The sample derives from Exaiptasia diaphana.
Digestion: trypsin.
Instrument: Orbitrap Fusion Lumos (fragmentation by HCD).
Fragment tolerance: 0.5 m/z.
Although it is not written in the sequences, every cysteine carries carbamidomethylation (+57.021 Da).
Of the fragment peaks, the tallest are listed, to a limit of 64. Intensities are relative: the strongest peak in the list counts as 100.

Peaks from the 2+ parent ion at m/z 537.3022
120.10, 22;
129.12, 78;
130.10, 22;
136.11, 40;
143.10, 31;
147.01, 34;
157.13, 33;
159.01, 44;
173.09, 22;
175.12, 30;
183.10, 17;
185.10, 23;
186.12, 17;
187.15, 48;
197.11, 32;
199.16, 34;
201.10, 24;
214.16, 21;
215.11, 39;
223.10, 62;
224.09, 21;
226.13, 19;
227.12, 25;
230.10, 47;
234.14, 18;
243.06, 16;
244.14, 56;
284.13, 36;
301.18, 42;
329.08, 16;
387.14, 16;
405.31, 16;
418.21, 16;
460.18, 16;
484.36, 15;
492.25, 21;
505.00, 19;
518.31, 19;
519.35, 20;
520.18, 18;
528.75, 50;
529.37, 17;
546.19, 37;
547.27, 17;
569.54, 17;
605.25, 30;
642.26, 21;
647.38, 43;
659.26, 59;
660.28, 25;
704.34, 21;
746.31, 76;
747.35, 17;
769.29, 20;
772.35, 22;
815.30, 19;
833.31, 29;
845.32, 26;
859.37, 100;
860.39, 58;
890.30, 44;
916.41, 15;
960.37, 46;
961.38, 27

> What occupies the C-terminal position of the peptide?
The residue is arginine (R).

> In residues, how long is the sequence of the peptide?
Residues: 9.

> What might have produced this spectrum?
ITSLLQNER, secure, 99%

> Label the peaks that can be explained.
175.12 → y1 +R
418.21 → y3 +NE
546.19 → y4 +Q
659.26 → y5 +L
772.35 → y6 +L
859.37 → y7 +S
960.37 → y8 +T
215.11 → b2 +IT
157.13 → y1-H2O
642.26 → y5-NH3
197.11 → b2-H2O
284.13 → b3-H2O
187.15 → a2
547.27 → y4 isotope
660.28 → y5 isotope
860.39 → y7 isotope
961.38 → y8 isotope

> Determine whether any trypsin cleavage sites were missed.
No missed cleavages.

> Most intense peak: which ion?
Identity of m/z 859.37: y7 - the last 7 residues (SLLQNER), charge 1+.

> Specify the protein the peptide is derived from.
Uncharacterized protein (A0A913XCH2), residues 404 to 412 (not unique: other genes encoding it, 1).

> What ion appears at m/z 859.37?
The ion at m/z 859.37 is y7, corresponding to the last 7 residues (SLLQNER), charge 1+.